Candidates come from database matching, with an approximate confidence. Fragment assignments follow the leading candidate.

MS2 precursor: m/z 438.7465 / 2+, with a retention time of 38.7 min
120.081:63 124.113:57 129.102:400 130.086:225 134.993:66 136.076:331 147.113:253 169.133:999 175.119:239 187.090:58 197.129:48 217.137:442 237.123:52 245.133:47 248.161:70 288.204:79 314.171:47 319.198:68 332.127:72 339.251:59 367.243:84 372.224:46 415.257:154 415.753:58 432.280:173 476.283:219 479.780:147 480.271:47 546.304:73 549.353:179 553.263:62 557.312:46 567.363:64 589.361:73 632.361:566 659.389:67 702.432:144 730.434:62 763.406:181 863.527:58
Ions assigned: 129.10 [y1-H2O], 130.09 [y1-NH3], 147.11 [y1], 217.14 [a2], 245.13 [b2], 248.16 [y2], 314.17 [internal AEL], 319.20 [y3], 332.13 [internal MAE], 415.26 [y4-NH3], 432.28 [y4], 632.36 [y6], 763.41 [y7]
Assignment: IMAELATK
Estimated probability: 99%
Formula: C38H69N9O12S | Monoisotopic mass: 875.4786 Da | Precursor error: -0.2 ppm | Protein: Nicotinamide/nicotinic acid mononucleotide adenylyltransferase 1 (NMNAT1, Q9HAN9) | Taxon: Homo sapiens | Order not shown by the fragments: A3-E4

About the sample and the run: Sampled organism(s): Homo sapiens. Fragmentation was carried out by HCD.